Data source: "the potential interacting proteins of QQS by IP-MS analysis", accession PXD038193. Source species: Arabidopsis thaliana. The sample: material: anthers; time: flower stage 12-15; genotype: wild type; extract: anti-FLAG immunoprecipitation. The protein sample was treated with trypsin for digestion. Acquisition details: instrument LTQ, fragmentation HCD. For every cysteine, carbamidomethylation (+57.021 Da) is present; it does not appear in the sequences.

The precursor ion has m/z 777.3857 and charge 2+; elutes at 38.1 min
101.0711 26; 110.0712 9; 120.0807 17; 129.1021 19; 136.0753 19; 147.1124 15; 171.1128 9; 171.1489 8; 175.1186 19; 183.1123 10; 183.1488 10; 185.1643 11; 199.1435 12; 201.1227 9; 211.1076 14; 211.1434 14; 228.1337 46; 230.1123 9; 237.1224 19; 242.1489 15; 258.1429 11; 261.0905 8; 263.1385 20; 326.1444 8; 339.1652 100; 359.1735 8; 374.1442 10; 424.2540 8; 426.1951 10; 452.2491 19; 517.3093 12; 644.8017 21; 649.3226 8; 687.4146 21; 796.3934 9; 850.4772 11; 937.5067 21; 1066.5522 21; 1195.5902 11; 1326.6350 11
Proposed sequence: LNMEESYGLTLQR
Match confidence: 0.99
Elemental formula: C66H108N18O23S | Mass error: +0.8 ppm | Intensity explained: 36% | Backbone bonds with an ion: 8 of 12 | Neutral mass: 1552.757 Da | Order not shown by the fragments: L1-N2, G8-L9, T10-Q12
Peak labels: imm Q (101.0711), imm Y (136.0753), y1 (175.1186), b2-NH3 (211.1076), b2 (228.1337), b3 (359.1735), y4 (517.3093), y6 (687.4146), y7 (850.4772), y8 (937.5067), y9 (1066.5522), y10 (1195.5902), y11 (1326.6350)